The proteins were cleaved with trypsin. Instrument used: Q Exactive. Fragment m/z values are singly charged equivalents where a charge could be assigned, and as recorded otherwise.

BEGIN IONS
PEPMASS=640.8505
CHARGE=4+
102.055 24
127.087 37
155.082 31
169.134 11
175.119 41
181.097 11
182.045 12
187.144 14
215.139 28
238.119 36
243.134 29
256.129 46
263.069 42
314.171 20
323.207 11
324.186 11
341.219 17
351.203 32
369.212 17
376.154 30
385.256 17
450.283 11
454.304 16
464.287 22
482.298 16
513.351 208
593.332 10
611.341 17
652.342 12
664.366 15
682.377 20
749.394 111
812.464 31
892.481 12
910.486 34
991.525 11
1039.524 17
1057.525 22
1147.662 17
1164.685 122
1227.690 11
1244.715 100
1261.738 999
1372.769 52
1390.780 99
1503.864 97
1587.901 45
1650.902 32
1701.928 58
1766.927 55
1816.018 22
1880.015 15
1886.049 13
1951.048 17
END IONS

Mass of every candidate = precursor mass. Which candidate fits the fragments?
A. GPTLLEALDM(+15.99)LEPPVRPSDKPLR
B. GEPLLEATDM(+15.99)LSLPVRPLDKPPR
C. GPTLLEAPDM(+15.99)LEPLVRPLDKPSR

The answer is A. Count the b and y ions that match: 17 for A, 1 for B and 8 for C.

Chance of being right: 99%
Fragment annotation:
- y1, 175.119
- y3, 385.256
- y4, 513.351
- y7, 812.464
- y10, 1164.685
- y11, 1261.738
- y12, 1390.780
- y13, 1503.864
- y14, 1650.902
- b2, 155.082
- b3, 256.129
- b4, 369.212
- b5, 482.298
- b6, 611.341
- b7, 682.377
- b9, 910.486
- b10, 1057.525
- y10-NH3, 1147.662
- y11-NH3, 1244.715
- y12-H2O, 1372.769
- y15-CH4SO, 1701.928
- y17-CH4SO, 1886.049
- b3-H2O, 238.119
- b4-H2O, 351.203
- b5-H2O, 464.287
- b6-H2O, 593.332
- b7-H2O, 664.366
- b9-H2O, 892.481
- a2, 127.087
- a4, 341.219
- a5, 454.304
- internal-TL-CO, 187.144
- internal-TL, 215.139
- internal-LE, 243.134
- internal-DM(+15.99), 263.069
- internal-LEA, 314.171
- internal-LDM(+15.99), 376.154
- internal-PPVR, 450.283
- internal-PVRPSD, 652.342
- E immonium, 102.055